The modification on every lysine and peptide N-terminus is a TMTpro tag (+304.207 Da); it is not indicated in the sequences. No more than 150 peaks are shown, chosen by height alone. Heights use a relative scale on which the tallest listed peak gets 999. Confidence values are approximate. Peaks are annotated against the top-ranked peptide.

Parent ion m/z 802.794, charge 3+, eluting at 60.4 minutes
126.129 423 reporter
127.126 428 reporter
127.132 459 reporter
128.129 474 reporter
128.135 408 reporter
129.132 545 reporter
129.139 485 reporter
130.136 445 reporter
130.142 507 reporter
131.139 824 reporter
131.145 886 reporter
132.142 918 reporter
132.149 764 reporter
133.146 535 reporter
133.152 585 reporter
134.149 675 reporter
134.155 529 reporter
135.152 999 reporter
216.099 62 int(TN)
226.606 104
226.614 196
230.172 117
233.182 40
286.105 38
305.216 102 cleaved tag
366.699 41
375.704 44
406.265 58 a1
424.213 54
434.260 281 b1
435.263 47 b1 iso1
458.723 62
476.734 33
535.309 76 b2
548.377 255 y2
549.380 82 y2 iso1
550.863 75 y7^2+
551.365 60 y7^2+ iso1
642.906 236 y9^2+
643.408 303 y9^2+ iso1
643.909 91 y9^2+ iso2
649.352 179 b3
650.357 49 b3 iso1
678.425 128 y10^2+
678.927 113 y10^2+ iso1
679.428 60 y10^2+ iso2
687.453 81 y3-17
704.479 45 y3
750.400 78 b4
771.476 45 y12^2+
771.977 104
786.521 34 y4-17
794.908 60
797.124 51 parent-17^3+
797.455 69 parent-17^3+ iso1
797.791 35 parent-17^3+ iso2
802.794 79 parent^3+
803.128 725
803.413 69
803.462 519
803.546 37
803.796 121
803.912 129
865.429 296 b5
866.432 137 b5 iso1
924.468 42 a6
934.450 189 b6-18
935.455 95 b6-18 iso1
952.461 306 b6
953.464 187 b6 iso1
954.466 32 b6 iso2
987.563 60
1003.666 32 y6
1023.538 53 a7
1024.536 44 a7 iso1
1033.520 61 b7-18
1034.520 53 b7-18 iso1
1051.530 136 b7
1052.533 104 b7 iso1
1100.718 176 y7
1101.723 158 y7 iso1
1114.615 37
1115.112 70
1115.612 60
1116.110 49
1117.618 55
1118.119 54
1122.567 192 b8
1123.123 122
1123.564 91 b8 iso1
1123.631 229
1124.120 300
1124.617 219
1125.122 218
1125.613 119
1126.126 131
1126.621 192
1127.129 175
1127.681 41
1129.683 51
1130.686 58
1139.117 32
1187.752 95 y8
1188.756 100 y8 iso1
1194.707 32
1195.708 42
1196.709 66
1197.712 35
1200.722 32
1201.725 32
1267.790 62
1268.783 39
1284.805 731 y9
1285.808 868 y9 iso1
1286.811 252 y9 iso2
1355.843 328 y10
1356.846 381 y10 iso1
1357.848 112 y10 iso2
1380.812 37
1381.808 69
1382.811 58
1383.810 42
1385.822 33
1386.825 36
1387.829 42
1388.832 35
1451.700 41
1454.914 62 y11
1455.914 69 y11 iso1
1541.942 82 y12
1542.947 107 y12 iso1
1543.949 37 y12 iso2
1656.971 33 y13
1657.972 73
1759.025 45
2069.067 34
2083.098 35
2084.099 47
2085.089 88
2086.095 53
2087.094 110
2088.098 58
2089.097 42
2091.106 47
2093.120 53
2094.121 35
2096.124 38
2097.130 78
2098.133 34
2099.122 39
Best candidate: ETNTDSVAPSPTVVRPK
P(correct): 99%
Formula: C92[13C]14H178N24[15N]4O34
Theoretical neutral mass: 2405.3411 Da
Matched intensity: 75%
Bonds covered: 13 of 16
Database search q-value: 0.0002
Order not shown by the fragments: T12-V14, P16-K17

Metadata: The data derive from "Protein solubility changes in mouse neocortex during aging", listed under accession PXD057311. Species: Mus musculus. Sample details: run type: fraction series; material: neocortex; fraction: basic pH fraction 64. Proteolysis: trypsin. Mass spectrometer: Orbitrap Exploris 480. Fragmentation method: HCD.